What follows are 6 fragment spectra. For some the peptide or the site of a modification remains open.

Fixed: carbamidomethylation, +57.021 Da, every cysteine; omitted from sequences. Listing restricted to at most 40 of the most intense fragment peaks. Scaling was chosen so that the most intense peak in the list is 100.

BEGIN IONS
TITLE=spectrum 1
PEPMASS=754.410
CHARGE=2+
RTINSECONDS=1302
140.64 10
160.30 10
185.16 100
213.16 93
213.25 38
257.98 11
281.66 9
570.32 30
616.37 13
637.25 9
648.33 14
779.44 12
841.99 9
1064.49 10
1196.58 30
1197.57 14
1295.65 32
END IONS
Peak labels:
185.16 → a2
213.16 → b2
616.37 → y5
648.33 → y12 2+
779.44 → y6
1196.58 → y11
1295.65 → y12
Putative IDs:
#1 VIVGGSSEYKINNK, highly likely

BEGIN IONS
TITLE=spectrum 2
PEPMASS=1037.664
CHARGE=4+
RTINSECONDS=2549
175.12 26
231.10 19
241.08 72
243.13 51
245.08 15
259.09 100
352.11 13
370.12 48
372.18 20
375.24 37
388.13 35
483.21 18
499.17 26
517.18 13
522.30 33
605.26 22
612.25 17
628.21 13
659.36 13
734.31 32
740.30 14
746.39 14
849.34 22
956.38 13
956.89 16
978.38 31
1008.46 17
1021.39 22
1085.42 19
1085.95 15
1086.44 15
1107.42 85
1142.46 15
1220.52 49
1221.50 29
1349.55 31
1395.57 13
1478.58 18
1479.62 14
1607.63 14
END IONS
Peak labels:
175.12 → y1
241.08 → internal-EE-H2O
243.13 → internal-EL
245.08 → internal-ED
259.09 → internal-EE
370.12 → internal-EEE-H2O
372.18 → internal-EEL
375.24 → y3
388.13 → internal-EEE
517.18 → internal-EEEE
522.30 → y4
605.26 → b5
659.36 → y5
734.31 → b6
746.39 → y6
849.34 → b7
956.38 → y15 2+
956.89 → y15 2+ M+1
978.38 → b8
1008.46 → y8
1085.42 → y17 2+
1107.42 → b9
1220.52 → b10
1349.55 → b11
1395.57 → y11
1478.58 → b12
1607.63 → b13
Putative IDs:
#1 GRFEDEDEELEEEEELEEEEEEEEEDM(+15.99)SHFSLR, almost certain

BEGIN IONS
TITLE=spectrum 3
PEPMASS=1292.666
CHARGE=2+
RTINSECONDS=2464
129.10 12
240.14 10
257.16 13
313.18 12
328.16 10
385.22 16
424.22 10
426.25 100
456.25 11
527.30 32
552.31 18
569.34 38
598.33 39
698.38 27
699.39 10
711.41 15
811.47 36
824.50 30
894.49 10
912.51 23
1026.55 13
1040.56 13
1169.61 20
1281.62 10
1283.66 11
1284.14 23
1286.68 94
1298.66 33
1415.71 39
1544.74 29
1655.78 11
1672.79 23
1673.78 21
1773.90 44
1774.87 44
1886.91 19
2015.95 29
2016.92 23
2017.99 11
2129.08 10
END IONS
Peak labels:
240.14 → b2-NH3
257.16 → b2
313.18 → internal-QAI
328.16 → internal-QQA
385.22 → b3
426.25 → y4
456.25 → b4
527.30 → y5
552.31 → b5-NH3
569.34 → b5
598.33 → y6
698.38 → b6
711.41 → y7
811.47 → b7
824.50 → y8
894.49 → b8-H2O
912.51 → b8
1026.55 → y10
1040.56 → b9
1169.61 → b10
1281.62 → b11-NH3
1283.66 → parent-H2O 2+
1284.14 → parent-NH3 2+
1286.68 → y12
1298.66 → b11
1415.71 → y13
1544.74 → y14
1655.78 → y15-NH3
1672.79 → y15
2129.08 → y19
Putative IDs:
#1 KQQAIELTQEEPYSDIIATPGPR, almost certain

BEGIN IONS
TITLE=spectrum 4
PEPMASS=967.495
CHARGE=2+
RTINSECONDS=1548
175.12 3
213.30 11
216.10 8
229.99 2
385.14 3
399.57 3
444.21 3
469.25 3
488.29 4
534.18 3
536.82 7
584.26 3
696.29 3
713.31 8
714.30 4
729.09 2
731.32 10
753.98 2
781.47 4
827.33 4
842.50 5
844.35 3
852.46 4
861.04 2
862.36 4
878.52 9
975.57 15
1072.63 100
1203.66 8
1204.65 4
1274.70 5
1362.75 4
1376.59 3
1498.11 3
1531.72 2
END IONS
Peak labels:
175.12 → y1
216.10 → b2
444.21 → b4
488.29 → y9 2+
536.82 → y10 2+
713.31 → b7-H2O
714.30 → b7-NH3
731.32 → b7
781.47 → y7
844.35 → b8-H2O
862.36 → b8
878.52 → y8
975.57 → y9
1072.63 → y10
1203.66 → y11
1274.70 → y12
Putative IDs:
#1 TNIDESAMPPPPPQGVKR, almost certain

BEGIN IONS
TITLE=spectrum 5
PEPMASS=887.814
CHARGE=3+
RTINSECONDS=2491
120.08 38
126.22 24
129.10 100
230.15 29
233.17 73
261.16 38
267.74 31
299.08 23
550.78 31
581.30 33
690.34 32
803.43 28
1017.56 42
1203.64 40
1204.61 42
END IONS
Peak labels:
120.08 → Imm-F
129.10 → y1-H2O
230.15 → y2-H2O
233.17 → a2
261.16 → b2
690.34 → y6
803.43 → y7
1017.56 → y9
1203.64 → y10
Putative IDs:
#1 FLEQQNKVLETKWTLLQEQGTK, about even

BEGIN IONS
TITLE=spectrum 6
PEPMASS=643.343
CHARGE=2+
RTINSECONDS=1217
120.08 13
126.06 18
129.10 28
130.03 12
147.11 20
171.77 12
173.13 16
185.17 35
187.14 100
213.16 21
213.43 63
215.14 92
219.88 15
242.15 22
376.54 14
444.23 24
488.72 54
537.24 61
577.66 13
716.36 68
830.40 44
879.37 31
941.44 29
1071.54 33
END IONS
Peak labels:
129.10 → y1-H2O
147.11 → y1
187.14 → a2
215.14 → b2
242.15 → internal-IQ
716.36 → y6
830.40 → y7
941.44 → y8-NH3
1071.54 → y9
Putative IDs:
#1 TIIQNPTDQQK, highly likely

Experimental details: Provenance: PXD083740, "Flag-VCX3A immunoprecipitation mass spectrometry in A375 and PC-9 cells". In terms of species, the sample is from Homo sapiens. enzyme=trypsin. Measured on Q Exactive HF (HCD).